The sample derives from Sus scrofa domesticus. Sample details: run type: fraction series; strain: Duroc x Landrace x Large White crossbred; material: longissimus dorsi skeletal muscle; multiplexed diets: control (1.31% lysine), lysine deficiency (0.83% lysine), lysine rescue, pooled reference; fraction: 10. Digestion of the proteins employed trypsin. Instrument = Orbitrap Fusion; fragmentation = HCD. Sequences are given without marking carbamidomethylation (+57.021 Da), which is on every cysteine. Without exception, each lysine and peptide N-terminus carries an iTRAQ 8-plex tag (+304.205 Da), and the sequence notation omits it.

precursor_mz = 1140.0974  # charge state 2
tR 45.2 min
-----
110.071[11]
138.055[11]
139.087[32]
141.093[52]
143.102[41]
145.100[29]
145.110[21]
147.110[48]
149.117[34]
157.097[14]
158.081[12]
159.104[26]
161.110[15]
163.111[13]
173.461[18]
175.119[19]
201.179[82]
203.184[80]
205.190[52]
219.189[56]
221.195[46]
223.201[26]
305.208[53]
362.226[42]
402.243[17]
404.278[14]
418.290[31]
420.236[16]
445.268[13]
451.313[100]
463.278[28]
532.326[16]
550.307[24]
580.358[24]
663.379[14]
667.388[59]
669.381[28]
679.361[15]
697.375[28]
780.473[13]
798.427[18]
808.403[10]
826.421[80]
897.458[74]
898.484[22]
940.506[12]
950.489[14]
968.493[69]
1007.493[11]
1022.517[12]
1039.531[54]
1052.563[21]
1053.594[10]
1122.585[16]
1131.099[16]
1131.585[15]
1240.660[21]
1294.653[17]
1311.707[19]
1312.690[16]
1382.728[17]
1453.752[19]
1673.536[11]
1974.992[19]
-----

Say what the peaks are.
451.31 is y1 | 580.36 is y2 | 667.39 is y3 | 780.47 is y4 | 1240.66 is y10 | 1311.71 is y11 | 1382.73 is y12 | 1453.75 is y13 | 362.23 is b1 | 463.28 is b2 | 550.31 is b3 | 697.38 is b4 | 826.42 is b5 | 897.46 is b6 | 968.49 is b7 | 1039.53 is b8 | 1294.65 is y11-NH3 | 445.27 is b2-H2O | 679.36 is b4-H2O | 808.40 is b5-H2O | 950.49 is b7-H2O | 669.38 is a4 | 798.43 is a5 | 1131.10 is p-H2O²⁺ | 1131.59 is p-NH3²⁺

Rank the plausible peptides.
GTSFEAAATSGGSAISEK (confidence 0.99)

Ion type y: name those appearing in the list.
y1, y2, y3, y4, y10, y11, y12 and y13.

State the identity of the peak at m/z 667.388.
At m/z 667.388 the ion is y3, which denotes the last 3 residues (SEK), charge 1+.

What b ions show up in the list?
b1, b2, b3, b4, b5, b6, b7 and b8.

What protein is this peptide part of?
Electron transfer flavoprotein subunit alpha (ETFA, A0A8D1YEU9), residues 170 to 187 (other genes whose proteins hold it: 14).